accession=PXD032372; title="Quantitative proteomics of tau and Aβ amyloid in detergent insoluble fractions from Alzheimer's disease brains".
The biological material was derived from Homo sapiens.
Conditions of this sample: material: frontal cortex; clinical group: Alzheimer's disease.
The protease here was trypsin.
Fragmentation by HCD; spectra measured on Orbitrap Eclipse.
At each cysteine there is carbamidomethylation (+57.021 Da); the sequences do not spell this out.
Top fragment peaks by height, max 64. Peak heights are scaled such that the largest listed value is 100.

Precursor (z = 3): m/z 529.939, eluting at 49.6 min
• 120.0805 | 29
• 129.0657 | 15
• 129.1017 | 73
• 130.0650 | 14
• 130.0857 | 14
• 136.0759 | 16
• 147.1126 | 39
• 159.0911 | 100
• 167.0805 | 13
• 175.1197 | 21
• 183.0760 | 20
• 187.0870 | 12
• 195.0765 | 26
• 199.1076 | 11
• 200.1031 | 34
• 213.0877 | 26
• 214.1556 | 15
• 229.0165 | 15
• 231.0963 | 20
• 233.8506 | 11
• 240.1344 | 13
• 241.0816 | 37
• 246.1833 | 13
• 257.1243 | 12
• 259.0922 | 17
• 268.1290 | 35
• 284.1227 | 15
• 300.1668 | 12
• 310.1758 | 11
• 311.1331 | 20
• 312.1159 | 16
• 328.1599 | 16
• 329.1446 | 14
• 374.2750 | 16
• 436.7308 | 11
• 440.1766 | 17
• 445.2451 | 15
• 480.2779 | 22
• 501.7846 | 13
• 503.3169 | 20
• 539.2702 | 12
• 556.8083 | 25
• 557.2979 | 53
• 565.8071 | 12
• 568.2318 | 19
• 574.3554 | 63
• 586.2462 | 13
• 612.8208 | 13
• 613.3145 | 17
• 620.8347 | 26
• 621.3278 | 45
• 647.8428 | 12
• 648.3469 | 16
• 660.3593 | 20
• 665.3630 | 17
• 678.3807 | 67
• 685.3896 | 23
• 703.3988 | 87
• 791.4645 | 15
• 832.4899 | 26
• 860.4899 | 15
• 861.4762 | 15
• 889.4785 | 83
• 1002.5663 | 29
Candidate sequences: {"EEAQQLWEAEKVK": "99%"}
Formula: C70H110N18O24; Theoretical neutral mass: 1586.7940 Da; Share of listed intensity explained: 64%; Backbone bonds with an ion: 10 of 12; From protein: Protein-tyrosine kinase 2-beta (PTK2B, Q14289); Protein positions: 791-803; Species: Homo sapiens; Observed mass: 1586.795 Da
Peak identities:
• 120.0805 | 29 <?>
• 129.0657 | 15 <?>
• 129.1017 | 73 <y1-H2O>
• 130.0650 | 14 <?>
• 130.0857 | 14 <y1-NH3>
• 136.0759 | 16 <?>
• 147.1126 | 39 <y1>
• 159.0911 | 100 <imm(W)>
• 167.0805 | 13 <?>
• 175.1197 | 21 <?>
• 183.0760 | 20 <?>
• 187.0870 | 12 <?>
• 195.0765 | 26 <?>
• 199.1076 | 11 <?>
• 200.1031 | 34 <AQ internal>
• 213.0877 | 26 <?>
• 214.1556 | 15 <?>
• 229.0165 | 15 <?>
• 231.0963 | 20 <a2>
• 233.8506 | 11 <?>
• 240.1344 | 13 <?>
• 241.0816 | 37 <b2-H2O>
• 246.1833 | 13 <y2>
• 257.1243 | 12 <QQ internal>
• 259.0922 | 17 <b2>
• 268.1290 | 35 <?>
• 284.1227 | 15 <?>
• 300.1668 | 12 <?>
• 310.1758 | 11 <?>
• 311.1331 | 20 <EAQ-H2O internal>
• 312.1159 | 16 <b3-H2O>
• 328.1599 | 16 <AQQ internal>
• 329.1446 | 14 <EAQ internal>
• 374.2750 | 16 <y3>
• 436.7308 | 11 <y7-NH3 2+>
• 440.1766 | 17 <b4-H2O>
• 445.2451 | 15 <y7 2+>
• 480.2779 | 22 <?>
• 501.7846 | 13 <y8 2+>
• 503.3169 | 20 <y4>
• 539.2702 | 12 <?>
• 556.8083 | 25 <y9-H2O 2+>
• 557.2979 | 53 <y9-NH3 2+>
• 565.8071 | 12 <y9 2+>
• 568.2318 | 19 <b5-H2O>
• 574.3554 | 63 <y5>
• 586.2462 | 13 <b5>
• 612.8208 | 13 <?>
• 613.3145 | 17 <?>
• 620.8347 | 26 <y10-H2O 2+>
• 621.3278 | 45 <y10-NH3 2+>
• 647.8428 | 12 <?>
• 648.3469 | 16 <?>
• 660.3593 | 20 <?>
• 665.3630 | 17 <y11 2+>
• 678.3807 | 67 <?>
• 685.3896 | 23 <y6-H2O>
• 703.3988 | 87 <y6>
• 791.4645 | 15 <?>
• 832.4899 | 26 <?>
• 860.4899 | 15 <?>
• 861.4762 | 15 <?>
• 889.4785 | 83 <y7>
• 1002.5663 | 29 <y8>